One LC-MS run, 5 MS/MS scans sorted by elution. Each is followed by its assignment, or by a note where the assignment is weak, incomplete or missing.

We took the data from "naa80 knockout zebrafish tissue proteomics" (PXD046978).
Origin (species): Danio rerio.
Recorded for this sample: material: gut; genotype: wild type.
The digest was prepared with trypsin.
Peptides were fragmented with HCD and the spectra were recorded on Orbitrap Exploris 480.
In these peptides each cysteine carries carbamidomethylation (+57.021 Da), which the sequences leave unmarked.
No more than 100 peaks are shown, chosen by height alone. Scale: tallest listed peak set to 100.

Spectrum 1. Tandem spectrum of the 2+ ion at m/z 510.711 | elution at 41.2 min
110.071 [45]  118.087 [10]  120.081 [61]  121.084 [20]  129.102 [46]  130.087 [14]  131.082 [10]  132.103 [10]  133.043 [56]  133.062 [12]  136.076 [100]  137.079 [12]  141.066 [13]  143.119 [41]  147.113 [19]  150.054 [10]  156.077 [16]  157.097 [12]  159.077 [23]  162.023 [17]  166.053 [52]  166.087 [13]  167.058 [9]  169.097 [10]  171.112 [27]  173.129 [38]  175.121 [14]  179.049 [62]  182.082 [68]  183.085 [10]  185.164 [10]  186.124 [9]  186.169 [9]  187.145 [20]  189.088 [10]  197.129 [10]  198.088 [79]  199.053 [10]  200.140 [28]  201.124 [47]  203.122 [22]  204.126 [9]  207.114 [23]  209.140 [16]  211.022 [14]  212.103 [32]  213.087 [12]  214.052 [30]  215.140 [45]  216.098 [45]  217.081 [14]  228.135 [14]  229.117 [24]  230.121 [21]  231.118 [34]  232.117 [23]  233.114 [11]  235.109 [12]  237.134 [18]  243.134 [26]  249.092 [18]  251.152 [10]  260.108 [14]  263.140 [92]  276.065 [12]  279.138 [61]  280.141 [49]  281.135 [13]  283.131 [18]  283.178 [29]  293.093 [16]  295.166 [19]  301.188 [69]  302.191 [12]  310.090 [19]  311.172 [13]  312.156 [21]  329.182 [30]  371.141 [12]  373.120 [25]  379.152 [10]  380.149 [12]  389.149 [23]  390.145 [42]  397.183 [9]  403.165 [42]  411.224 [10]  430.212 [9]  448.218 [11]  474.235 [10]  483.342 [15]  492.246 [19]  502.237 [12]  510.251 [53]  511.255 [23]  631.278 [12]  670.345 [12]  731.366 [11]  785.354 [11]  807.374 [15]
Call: LECVEPNC
Est. probability: 0.85
From protein: Large ribosomal subunit protein eL42 (rpl36a, P61485); Termini: one end was not made by the enzyme
Interpreted peaks: 133.04 (imm. C(cam)), 179.05 (y1), 215.14 (a2), 243.13 (b2), 276.07 (y2-NH3), 293.09 (y2), 373.12 (y3-NH3), 390.15 (y3), 403.17 (b3), 502.24 (b4), 631.28 (b5)

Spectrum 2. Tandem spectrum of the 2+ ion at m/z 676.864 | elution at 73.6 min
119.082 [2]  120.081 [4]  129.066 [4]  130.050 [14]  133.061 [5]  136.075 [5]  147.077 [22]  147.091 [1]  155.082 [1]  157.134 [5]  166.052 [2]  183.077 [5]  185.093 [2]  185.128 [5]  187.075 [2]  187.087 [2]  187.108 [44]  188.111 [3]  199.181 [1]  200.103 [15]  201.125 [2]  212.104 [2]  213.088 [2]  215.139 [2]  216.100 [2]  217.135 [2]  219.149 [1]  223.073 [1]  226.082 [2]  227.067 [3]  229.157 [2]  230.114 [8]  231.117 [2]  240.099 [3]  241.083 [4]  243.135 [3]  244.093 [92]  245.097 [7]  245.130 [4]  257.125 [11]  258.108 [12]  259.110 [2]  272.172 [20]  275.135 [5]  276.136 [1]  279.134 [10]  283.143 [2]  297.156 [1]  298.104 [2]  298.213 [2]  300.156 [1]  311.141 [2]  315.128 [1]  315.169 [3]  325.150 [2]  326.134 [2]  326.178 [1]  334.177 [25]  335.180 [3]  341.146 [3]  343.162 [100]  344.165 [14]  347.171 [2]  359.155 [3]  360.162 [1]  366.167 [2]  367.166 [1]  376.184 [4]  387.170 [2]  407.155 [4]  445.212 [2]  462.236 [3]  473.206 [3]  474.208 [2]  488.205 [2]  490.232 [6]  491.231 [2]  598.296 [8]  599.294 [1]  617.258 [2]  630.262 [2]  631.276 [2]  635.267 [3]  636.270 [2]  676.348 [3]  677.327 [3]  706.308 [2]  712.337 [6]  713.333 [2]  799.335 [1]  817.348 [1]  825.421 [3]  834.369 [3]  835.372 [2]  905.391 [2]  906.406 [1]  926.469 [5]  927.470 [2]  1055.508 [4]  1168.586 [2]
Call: ALLETLNPNDPR
Est. probability: 0.85
Termini: one end was not made by the enzyme
Interpreted peaks: 157.13 (a2), 185.13 (b2), 272.17 (y2), 298.21 (b3), 598.30 (y5), 599.29 (y5 13C), 712.34 (y6), 825.42 (y7), 926.47 (y8), 927.47 (y8 13C), 1055.51 (y9), 1168.59 (y10)

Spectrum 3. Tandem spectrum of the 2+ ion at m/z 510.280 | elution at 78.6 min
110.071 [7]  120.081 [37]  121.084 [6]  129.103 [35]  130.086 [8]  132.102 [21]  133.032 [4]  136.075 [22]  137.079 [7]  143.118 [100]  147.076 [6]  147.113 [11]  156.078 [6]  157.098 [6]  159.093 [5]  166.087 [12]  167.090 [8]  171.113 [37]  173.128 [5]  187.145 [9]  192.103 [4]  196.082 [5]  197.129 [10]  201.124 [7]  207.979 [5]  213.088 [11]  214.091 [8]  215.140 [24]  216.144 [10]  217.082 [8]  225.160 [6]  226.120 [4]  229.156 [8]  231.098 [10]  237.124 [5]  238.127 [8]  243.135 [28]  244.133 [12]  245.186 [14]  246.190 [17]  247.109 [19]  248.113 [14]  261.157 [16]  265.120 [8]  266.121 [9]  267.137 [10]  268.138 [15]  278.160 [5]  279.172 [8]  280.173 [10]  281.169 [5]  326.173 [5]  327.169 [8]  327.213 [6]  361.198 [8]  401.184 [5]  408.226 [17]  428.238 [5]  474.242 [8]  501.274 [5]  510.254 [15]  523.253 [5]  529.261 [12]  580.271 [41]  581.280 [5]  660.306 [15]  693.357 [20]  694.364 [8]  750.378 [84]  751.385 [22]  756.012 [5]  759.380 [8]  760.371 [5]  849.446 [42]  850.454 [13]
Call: GIVGLGDFNK
Est. probability: 0.99
From protein: Aspartate aminotransferase (got2b, Q7ZWF5); Termini: one end was not made by the enzyme
Interpreted peaks: 120.08 (imm. F), 121.08 (imm. F 13C), 129.10 (y1-H2O), 130.09 (y1-NH3), 143.12 (a2), 147.11 (y1), 157.10 (int VG), 171.11 (b2), 244.13 (y2-NH3), 261.16 (y2), 408.23 (y3), 501.27 (p-H2O^2+), 523.25 (y4), 580.27 (y5), 693.36 (y6), 694.36 (y6 13C), 750.38 (y7), 751.39 (y7 13C), 849.45 (y8), 850.45 (y8 13C)

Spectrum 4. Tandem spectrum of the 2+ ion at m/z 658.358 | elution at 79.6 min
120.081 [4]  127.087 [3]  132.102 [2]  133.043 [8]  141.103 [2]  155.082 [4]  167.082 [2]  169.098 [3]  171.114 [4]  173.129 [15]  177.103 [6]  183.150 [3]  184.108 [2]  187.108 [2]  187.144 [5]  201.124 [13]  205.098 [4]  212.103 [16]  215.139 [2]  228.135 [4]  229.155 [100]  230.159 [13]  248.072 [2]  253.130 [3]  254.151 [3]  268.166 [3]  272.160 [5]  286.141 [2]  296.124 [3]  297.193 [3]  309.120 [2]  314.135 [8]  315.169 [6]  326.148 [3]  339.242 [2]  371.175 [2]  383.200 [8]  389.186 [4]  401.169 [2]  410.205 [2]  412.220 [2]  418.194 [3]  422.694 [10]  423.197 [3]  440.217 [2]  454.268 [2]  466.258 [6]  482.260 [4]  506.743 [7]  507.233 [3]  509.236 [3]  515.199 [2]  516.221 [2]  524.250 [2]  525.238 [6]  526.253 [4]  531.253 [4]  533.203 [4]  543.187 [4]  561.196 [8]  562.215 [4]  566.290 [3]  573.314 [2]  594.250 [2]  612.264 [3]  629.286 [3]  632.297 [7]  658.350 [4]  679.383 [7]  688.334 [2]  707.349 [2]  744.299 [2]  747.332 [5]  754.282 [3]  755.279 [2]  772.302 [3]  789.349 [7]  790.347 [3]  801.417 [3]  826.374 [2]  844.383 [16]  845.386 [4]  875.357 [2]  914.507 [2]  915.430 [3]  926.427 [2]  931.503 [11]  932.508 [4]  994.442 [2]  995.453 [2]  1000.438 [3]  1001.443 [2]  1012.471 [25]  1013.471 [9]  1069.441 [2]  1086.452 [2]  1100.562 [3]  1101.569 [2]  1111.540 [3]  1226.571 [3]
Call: TLGELIDQGVNR with an M+1 precursor
Est. probability: 0.65
Interpreted peaks: 187.14 (a2), 215.14 (b2), 254.15 (b3-H2O), 272.16 (b3), 573.31 (y5), 688.33 (y6), 801.42 (y7), 914.51 (y8), 1100.56 (y10), 1101.57 (y10 13C)

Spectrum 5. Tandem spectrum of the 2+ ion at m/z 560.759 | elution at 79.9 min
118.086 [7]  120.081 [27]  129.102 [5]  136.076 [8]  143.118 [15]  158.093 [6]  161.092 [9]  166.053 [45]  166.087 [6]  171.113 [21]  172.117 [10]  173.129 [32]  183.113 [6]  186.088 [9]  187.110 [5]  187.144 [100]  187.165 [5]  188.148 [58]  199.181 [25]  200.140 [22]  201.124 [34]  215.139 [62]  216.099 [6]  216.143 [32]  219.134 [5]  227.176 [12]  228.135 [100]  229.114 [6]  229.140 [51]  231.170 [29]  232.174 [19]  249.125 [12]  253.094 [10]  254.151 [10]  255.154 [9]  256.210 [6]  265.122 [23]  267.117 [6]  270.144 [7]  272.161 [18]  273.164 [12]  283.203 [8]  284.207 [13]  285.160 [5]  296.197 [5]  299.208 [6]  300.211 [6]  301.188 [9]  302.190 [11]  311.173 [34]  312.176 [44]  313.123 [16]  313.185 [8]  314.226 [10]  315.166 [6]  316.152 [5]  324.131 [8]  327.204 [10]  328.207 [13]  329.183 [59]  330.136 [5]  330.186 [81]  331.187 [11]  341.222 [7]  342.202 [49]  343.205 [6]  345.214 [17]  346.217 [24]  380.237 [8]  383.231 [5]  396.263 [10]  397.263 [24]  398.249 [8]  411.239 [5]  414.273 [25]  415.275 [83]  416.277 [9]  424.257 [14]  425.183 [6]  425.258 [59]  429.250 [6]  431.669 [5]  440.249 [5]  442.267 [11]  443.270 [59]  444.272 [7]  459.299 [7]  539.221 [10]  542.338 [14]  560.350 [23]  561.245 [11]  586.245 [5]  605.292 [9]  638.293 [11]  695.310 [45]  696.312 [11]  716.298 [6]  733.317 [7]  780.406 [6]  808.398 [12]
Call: DHATNVGIM[Oxidation]F
Est. probability: 0.90
From protein: Fumarylacetoacetase isoform X1 (fah, A0AC58FY41); Termini: one end was not made by the enzyme
Interpreted peaks: 120.08 (imm. F), 166.09 (y1), 249.13 (y2-CH4SO), 253.09 (b2), 313.12 (y2), 324.13 (b3), 425.18 (b4), 539.22 (b5), 638.29 (b6), 695.31 (b7), 696.31 (b7 13C), 780.41 (a8), 808.40 (b8)